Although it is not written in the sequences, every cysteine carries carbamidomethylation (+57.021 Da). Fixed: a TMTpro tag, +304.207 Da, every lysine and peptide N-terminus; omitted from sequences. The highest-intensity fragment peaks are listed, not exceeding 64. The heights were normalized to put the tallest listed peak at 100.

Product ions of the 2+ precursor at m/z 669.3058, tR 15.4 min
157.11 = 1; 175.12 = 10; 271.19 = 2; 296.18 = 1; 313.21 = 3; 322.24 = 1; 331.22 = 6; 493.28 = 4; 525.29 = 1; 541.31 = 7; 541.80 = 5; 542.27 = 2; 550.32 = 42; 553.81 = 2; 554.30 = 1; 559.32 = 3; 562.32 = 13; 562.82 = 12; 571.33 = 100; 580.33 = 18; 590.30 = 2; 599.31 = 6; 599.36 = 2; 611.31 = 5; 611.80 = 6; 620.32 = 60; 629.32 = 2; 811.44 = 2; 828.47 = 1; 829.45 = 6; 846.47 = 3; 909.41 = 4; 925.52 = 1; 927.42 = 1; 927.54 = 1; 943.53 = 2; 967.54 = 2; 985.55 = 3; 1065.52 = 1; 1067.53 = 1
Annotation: 175.12 = y1; 331.22 = y2; 157.11 = y1-H2O; 313.21 = y2-H2O; 525.29 = y4-H2O; 909.41 = b5-H3PO4; 1065.52 = b6-H3PO4; 620.32 = precursor-H3PO4++
Top candidate: S[Phospho]RS[Phospho]PDRR (probable)
Modified residues: phosphorylation on S1 and phosphorylation on S3
Formula: C41[13C]7H87N17[15N]2O21P2
Bond coverage: 2 of 6
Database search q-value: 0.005
Precursor neutral mass: 1336.597 Da

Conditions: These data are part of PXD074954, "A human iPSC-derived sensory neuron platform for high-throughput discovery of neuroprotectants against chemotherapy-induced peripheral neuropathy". Sample species: Homo sapiens. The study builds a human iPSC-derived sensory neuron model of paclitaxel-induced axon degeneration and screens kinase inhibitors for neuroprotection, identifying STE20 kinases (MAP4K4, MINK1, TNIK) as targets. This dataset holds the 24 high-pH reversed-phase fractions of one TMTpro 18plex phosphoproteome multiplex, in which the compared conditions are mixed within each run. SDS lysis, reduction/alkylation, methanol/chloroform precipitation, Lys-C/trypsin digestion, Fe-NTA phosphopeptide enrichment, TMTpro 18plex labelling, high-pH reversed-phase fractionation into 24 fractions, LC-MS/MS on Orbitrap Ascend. Enzyme used for proteolysis: trypsin. These are HCD spectra acquired on Orbitrap Ascend.